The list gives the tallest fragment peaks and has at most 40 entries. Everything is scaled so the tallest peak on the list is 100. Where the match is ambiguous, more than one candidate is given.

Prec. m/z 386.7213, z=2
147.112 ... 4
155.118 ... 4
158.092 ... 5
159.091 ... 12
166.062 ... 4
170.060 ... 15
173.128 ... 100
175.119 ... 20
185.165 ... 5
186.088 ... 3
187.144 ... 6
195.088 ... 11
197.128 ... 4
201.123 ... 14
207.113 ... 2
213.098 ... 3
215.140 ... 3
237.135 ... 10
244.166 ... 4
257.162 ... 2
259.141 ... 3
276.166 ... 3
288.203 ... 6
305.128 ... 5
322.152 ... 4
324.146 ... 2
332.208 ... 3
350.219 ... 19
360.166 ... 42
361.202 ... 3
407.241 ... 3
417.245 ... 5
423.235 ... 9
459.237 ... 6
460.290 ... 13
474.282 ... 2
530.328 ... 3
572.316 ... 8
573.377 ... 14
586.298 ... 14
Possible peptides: {"TVIVHGF": "80%"}
Measured neutral mass: 771.428 Da
Peaks accounted for:
- a2, 173.13
- internal-HG, 195.09
- b2, 201.12
- internal-VH, 237.14
- internal-IVH, 350.22
- y3, 360.17
- internal-IVHG, 407.24
- y4, 459.24
- y5, 572.32

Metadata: Material from Homo sapiens was analysed. Digestion of the proteins employed trypsin. The peptides were measured on Q Exactive HF. Fragments with a clear isotope pattern were recalculated as singly charged ions.